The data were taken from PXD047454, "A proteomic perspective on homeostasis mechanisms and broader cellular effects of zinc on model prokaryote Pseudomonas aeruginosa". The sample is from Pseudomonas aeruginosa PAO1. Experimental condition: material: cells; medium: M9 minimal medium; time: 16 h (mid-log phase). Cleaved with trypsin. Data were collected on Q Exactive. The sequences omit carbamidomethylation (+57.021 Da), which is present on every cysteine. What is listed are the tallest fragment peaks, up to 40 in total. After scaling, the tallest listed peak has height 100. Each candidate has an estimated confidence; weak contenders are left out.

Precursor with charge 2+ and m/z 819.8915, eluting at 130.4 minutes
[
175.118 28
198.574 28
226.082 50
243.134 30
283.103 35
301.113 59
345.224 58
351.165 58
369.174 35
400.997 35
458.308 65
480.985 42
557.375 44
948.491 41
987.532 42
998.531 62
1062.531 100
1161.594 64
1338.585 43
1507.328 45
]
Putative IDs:
1. ENGLYDM(+15.99)QDVLGLR, 90%
PTMs: oxidation on M7; Precursor mass error: -2.1 ppm; Matched intensity: 52%; Bonds covered: 6 of 13; From protein: 4-hydroxy-tetrahydrodipicolinate reductase (dapB, P38103); Protein positions: 255-268; Species: Pseudomonas aeruginosa; Measured neutral mass: 1637.768 Da
Fragment matches:
[
175.118 28 y1
198.574 28 unassigned
226.082 50 b2-H2O
243.134 30 unassigned
283.103 35 b3-H2O
301.113 59 b3
345.224 58 y3
351.165 58 unassigned
369.174 35 unassigned
400.997 35 unassigned
458.308 65 y4
480.985 42 unassigned
557.375 44 y5
948.491 41 unassigned
987.532 42 unassigned
998.531 62 unassigned
1062.531 100 y9
1161.594 64 y10-CH4SO
1338.585 43 unassigned
1507.328 45 unassigned
]